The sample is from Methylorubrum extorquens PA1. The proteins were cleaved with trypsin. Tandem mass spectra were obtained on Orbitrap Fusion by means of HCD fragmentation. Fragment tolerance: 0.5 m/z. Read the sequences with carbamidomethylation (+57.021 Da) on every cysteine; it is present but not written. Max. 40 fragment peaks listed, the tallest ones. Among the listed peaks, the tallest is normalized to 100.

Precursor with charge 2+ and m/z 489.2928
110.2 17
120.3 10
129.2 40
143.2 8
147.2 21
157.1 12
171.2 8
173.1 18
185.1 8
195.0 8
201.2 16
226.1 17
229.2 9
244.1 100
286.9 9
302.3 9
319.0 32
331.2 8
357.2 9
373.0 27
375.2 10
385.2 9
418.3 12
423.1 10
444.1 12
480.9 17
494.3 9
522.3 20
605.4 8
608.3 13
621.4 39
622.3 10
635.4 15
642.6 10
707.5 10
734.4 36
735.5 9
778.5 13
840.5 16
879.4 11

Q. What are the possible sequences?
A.
#1 HGVEVVLPK - secure

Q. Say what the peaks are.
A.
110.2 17 unknown
120.3 10 unknown
129.2 40 y1-H2O+
143.2 8 unknown
147.2 21 y1+
157.1 12 unknown
171.2 8 unknown
173.1 18 unknown
185.1 8 unknown
195.0 8 b2+
201.2 16 unknown
226.1 17 y2-H2O+
229.2 9 unknown
244.1 100 y2+
286.9 9 unknown
302.3 9 unknown
319.0 32 unknown
331.2 8 unknown
357.2 9 y3+
373.0 27 unknown
375.2 10 unknown
385.2 9 unknown
418.3 12 unknown
423.1 10 b4+
444.1 12 unknown
480.9 17 unknown
494.3 9 a5+
522.3 20 b5+
605.4 8 unknown
608.3 13 unknown
621.4 39 b6+
622.3 10 b6+ 13C
635.4 15 unknown
642.6 10 unknown
707.5 10 unknown
734.4 36 b7+
735.5 9 b7+ 13C
778.5 13 unknown
840.5 16 y8+
879.4 11 unknown

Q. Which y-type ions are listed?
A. y1, y2, y3 and y8.

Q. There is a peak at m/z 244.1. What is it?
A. The identity of the m/z 244.1 peak is y2+: the last 2 residues (PK), charge 1+.

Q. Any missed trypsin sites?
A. It has none.

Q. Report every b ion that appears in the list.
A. b2, b4, b5, b6 and b7.